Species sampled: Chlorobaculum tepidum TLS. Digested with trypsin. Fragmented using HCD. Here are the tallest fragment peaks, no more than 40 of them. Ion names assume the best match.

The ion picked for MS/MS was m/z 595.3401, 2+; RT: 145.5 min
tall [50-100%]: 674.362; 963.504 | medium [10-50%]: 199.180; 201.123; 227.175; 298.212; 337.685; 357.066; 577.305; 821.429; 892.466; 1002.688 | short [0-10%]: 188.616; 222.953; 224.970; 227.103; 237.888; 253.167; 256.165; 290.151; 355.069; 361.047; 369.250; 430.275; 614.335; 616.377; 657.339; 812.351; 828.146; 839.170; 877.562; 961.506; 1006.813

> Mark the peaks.
y6 (674.36); y9 (963.50); a2 (199.18); b2 (227.18); y7 (821.43); y8 (892.47); b3 (298.21); y6^2 (337.69); y5 (577.31); y6-NH3 (657.34); b4 (369.25); internal-LAA (256.17); internal-AAF (290.15)

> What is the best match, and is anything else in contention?
LLAAFPPFASR
P(correct): 0.99

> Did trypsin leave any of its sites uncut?
None.